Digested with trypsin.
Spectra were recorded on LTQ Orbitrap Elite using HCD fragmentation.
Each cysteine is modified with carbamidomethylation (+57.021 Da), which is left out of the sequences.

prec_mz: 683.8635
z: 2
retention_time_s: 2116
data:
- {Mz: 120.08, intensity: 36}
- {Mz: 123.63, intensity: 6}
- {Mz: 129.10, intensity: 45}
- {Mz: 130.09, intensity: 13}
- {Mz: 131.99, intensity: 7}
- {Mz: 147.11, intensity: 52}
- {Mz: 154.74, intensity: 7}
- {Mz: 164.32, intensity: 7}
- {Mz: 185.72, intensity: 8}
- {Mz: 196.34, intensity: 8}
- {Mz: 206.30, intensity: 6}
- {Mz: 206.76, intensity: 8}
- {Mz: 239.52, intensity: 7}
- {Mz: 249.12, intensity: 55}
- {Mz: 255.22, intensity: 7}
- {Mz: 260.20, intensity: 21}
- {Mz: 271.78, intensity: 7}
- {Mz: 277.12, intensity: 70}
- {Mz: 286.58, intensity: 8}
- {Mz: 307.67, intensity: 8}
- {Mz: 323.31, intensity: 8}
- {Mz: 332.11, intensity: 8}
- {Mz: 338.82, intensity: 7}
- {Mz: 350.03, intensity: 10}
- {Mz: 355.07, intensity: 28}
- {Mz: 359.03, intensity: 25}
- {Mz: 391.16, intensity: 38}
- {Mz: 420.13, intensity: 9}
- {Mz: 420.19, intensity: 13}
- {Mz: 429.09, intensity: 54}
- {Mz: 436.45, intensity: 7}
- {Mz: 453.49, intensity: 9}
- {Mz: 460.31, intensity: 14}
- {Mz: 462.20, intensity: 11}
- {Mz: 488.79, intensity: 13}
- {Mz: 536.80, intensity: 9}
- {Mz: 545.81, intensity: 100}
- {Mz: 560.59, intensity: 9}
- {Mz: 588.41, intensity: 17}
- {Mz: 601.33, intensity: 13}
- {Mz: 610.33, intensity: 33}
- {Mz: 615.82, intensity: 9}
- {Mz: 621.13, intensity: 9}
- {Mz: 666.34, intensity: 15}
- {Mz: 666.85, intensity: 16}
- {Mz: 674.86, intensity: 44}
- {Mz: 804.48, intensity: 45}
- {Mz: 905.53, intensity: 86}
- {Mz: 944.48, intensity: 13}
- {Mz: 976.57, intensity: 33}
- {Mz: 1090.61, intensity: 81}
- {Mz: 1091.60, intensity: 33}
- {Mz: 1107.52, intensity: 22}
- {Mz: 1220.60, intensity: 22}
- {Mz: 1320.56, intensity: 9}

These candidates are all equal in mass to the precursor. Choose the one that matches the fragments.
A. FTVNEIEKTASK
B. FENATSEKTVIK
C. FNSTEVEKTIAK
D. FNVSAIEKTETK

(B)
Number of matched b and y ions: 4 for A, 15 for B, 3 for C and 3 for D.

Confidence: very high, 99%
Peak annotations:
120.08 Imm-F
129.10 y1-H2O
130.09 y1-NH3
147.11 y1
249.12 a2
260.20 y2
277.12 b2
391.16 b3
460.31 y4
462.20 b4
488.79 y9 2+
536.80 y10-H2O 2+
545.81 y10 2+
588.41 y5
601.33 y11-H2O 2+
610.33 y11 2+
674.86 precursor-H2O 2+
804.48 y7
905.53 y8
976.57 y9
1090.61 y10
1107.52 b10